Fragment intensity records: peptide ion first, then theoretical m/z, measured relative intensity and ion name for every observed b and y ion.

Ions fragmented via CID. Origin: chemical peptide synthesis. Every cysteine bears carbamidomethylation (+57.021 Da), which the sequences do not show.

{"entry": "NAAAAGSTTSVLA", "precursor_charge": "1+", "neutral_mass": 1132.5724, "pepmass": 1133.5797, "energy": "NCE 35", "ions": {"543.252": [0.027, "b7"], "591.335": [0.040, "y6"], "644.300": [0.040, "b8"], "735.388": [0.053, "y8"], "745.348": [0.080, "b9"], "806.425": [0.080, "y9"], "832.380": [0.093, "b10"], "877.463": [0.533, "y10"], "931.448": [0.800, "b11"], "948.500": [0.053, "y11"], "1044.532": [1.000, "b12"]}}

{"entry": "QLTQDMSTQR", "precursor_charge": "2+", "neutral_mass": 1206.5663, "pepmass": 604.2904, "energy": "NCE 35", "ions": {"175.119": [0.020, "y1"], "242.150": [0.070, "b2"], "303.178": [0.090, "y2"], "343.198": [0.050, "b3"], "404.225": [0.250, "y3"], "433.195": [0.110, "y7^2+"], "471.256": [0.020, "b4"], "483.719": [0.190, "y8^2+"], "491.257": [0.650, "y4"], "540.261": [0.030, "y9^2+"], "586.283": [1.000, "b5"], "622.298": [0.280, "y5"], "717.324": [0.020, "b6"], "737.325": [0.400, "y6"], "804.356": [0.040, "b7"], "865.383": [0.150, "y7"], "905.403": [0.010, "b8"], "966.431": [0.370, "y8"], "1033.462": [0.040, "b9"]}}

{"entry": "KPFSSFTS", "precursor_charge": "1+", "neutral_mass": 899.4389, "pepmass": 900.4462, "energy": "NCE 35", "ions": {"354.166": [0.020, "y3"], "373.223": [0.140, "b3"], "441.198": [0.030, "y4"], "460.255": [0.130, "b4"], "528.230": [0.050, "y5"], "547.287": [0.180, "b5"], "675.298": [0.170, "y6"], "694.356": [0.840, "b6"], "772.351": [0.410, "y7"], "795.404": [1.000, "b7"]}}

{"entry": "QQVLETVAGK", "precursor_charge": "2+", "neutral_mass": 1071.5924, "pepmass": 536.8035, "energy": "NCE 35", "ions": {"204.134": [0.110, "y2"], "257.124": [0.070, "b2"], "275.171": [0.200, "y3"], "356.193": [0.040, "b3"], "374.240": [0.150, "y4"], "408.745": [0.080, "y8^2+"], "469.277": [0.020, "b4"], "475.287": [0.950, "y5"], "598.320": [0.010, "b5"], "604.330": [1.000, "y6"], "699.367": [0.040, "b6"], "717.414": [0.700, "y7"], "798.436": [0.020, "b7"], "816.483": [0.380, "y8"], "869.473": [0.010, "b8"], "926.494": [0.020, "b9"]}}

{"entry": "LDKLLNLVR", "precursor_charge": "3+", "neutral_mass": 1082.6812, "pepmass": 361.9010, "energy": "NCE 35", "ions": {"175.119": [0.030, "y1"], "194.139": [0.010, "y3^2+"], "229.118": [0.060, "b2"], "251.161": [0.030, "y4^2+"], "274.187": [0.190, "y2"], "292.194": [0.020, "b5^2+"], "349.216": [0.030, "b6^2+"], "387.271": [0.150, "y3"], "428.292": [0.360, "y7^2+"], "470.297": [0.020, "b4"], "485.806": [1.000, "y8^2+"], "501.314": [0.100, "y4"], "583.381": [0.030, "b5"], "614.398": [0.020, "y5"], "697.424": [0.030, "b6"], "727.482": [0.020, "y6"]}}

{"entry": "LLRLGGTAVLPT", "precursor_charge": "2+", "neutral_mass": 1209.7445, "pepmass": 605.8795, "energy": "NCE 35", "ions": {"217.118": [0.320, "y2"], "330.202": [0.130, "y3"], "383.277": [0.020, "b3"], "441.282": [0.080, "b9^2+"], "492.795": [0.020, "y10^2+"], "496.361": [0.020, "b4"], "497.824": [0.190, "b10^2+"], "500.308": [0.010, "y5"], "546.350": [0.180, "b11^2+"], "549.338": [0.030, "y11^2+"], "553.382": [0.020, "b5"], "711.451": [0.020, "b7"], "782.488": [0.030, "b8"], "828.483": [0.010, "y9"], "881.557": [0.310, "b9"], "984.584": [0.020, "y10"], "994.641": [1.000, "b10"]}}

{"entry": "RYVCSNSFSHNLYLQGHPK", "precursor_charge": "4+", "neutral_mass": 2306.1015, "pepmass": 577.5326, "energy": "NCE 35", "ions": {"244.166": [0.150, "y2"], "283.656": [0.040, "y5^2+"], "290.139": [0.040, "b4^2+"], "320.172": [0.030, "b2"], "340.198": [0.080, "y6^2+"], "381.224": [0.040, "y3"], "402.884": [0.010, "y10^3+"], "413.517": [0.030, "b10^3+"], "419.240": [0.110, "b3"], "421.730": [0.050, "y7^2+"], "434.193": [0.190, "b7^2+"], "438.246": [0.330, "y4"], "451.532": [0.020, "b11^3+"], "478.272": [0.010, "y8^2+"], "480.918": [0.050, "y12^3+"], "489.226": [0.110, "b12^3+"], "507.727": [0.010, "b8^2+"], "509.928": [0.080, "y13^3+"], "535.293": [0.040, "y9^2+"], "543.581": [0.040, "b13^3+"], "547.943": [0.100, "y14^3+"], "551.243": [0.090, "b9^2+"], "566.305": [0.670, "y5"], "603.823": [0.070, "y10^2+"], "619.772": [0.010, "b10^2+"], "623.962": [0.020, "b15^3+"], "630.297": [0.020, "y16^3+"], "642.969": [0.050, "b16^3+"], "647.339": [0.330, "y11^2+"], "666.303": [0.060, "b5"], "676.794": [0.220, "b11^2+"], "679.389": [0.560, "y6"], "688.655": [0.280, "b17^3+"], "717.674": [0.010, "y18^3+"], "720.873": [0.370, "y12^2+"], "733.336": [0.530, "b12^2+"], "764.389": [0.540, "y13^2+"], "780.346": [0.080, "b6"], "814.867": [1.000, "b13^2+"], "821.410": [0.150, "y14^2+"], "842.452": [0.090, "y7"], "864.926": [0.050, "y15^2+"], "867.378": [0.050, "b7"], "871.409": [0.170, "b14^2+"], "935.439": [0.030, "b15^2+"], "944.942": [0.010, "y16^2+"], "955.536": [0.020, "y8"], "963.949": [0.050, "b16^2+"], "1069.579": [0.010, "y9"]}}

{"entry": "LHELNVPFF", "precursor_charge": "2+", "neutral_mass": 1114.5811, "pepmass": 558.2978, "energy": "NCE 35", "ions": {"166.086": [0.090, "y1"], "251.150": [0.010, "b2"], "313.155": [0.070, "y2"], "353.698": [0.010, "b6^2+"], "402.224": [0.050, "b7^2+"], "410.207": [0.960, "y3"], "475.758": [0.390, "b8^2+"], "493.277": [0.040, "b4"], "501.756": [0.060, "y8^2+"], "509.276": [0.120, "y4"], "607.320": [0.080, "b5"], "623.319": [0.020, "y5"], "706.388": [1.000, "b6"], "736.403": [0.020, "y6"], "803.441": [0.070, "b7"], "950.509": [0.270, "b8"]}}